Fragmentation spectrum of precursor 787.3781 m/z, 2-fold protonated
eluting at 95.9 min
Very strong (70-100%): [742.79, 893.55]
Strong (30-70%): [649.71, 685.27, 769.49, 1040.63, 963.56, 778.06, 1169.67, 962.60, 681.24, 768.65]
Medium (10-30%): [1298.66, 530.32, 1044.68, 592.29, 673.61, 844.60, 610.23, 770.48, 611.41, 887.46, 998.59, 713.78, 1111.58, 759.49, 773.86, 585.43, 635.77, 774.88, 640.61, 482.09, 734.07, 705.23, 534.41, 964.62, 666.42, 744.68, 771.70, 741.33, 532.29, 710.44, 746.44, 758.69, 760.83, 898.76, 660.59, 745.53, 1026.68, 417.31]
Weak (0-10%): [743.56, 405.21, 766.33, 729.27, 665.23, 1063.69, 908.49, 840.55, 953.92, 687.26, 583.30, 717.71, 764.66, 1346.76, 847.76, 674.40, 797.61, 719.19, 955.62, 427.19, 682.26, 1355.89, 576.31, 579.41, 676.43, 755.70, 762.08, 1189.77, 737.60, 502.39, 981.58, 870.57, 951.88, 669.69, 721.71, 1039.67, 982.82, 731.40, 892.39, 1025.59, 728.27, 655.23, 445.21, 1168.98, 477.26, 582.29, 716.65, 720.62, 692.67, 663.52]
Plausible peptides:
1. SAEEIK(+8.01)QVFEEADA [99%]
Formula: C61[13C]6H104N14[15N]2O27
Theoretical neutral mass: 1572.7399 Da
Backbone bonds with an ion: 7 of 13
Source protein: Mannitol-specific phosphotransferase enzyme IIA component (mtlF, P0A0D7)
Measured neutral mass: 1572.742 Da
Residues whose order the peaks leave open: S1-E4, Q7-V8, A12-A14
What each peak is:
- y4, 405.21
- y5, 534.41
- y6, 681.24
- y8, 908.49
- y9, 1044.68
- y10 2+, 579.41
- b4, 417.31
- b5, 530.32
- b6, 666.42
- b8, 893.55
- b9, 1040.63
- b10, 1169.67
- b11, 1298.66
- a5, 502.39
- prec-H2O 2+, 778.06
- y6 isotope, 682.26

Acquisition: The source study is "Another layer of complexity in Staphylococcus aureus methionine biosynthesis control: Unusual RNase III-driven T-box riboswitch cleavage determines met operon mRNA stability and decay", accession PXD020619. In terms of species, the sample is from Staphylococcus aureus subsp. aureus str. Newman. Enzyme used for proteolysis: trypsin. Note that fragmentation was by CID. The fragment scans are low resolution (about ±0.5 m/z).